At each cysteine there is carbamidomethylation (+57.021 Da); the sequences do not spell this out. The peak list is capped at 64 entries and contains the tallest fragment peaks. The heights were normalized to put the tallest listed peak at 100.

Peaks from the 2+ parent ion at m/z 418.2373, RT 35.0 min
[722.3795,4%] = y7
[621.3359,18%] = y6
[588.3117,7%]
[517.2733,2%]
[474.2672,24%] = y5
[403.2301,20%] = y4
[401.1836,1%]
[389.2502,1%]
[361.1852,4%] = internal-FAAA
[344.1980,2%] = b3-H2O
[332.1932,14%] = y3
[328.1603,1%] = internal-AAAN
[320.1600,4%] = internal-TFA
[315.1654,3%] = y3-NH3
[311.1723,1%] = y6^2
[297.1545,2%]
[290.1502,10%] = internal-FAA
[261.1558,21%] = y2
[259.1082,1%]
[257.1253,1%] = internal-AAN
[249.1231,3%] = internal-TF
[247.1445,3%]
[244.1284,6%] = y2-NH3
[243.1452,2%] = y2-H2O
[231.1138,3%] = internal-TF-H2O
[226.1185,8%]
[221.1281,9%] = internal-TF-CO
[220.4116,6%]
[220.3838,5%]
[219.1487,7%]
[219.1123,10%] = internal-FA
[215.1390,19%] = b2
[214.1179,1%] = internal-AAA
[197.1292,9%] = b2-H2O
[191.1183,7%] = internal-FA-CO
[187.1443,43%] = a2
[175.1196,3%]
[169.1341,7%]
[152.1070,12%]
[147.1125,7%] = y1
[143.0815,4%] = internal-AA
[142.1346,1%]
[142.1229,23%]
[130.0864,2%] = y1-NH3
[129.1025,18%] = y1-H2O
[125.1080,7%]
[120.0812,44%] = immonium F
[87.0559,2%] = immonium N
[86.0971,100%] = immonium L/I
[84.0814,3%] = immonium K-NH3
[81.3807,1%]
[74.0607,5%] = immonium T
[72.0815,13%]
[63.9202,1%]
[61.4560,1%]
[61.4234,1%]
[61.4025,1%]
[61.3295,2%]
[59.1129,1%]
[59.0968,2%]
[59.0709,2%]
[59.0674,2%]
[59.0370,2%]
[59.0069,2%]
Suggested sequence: LTFAAANK, probability 99%
Calculated monoisotopic mass: 834.4600 Da
Bonds covered: 7 of 7
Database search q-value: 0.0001
Protein match: ATP synthase F(1) complex subunit delta, mitochondrial (ATPsyndelta, Q9W2X6)
Species: Drosophila melanogaster
Order taken from the database: none

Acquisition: In terms of species, the sample is from Drosophila melanogaster. Conditions of this sample: material: flight muscle. Proteins were proteolysed with trypsin. Which instrument and fragmentation? Q Exactive HF and HCD.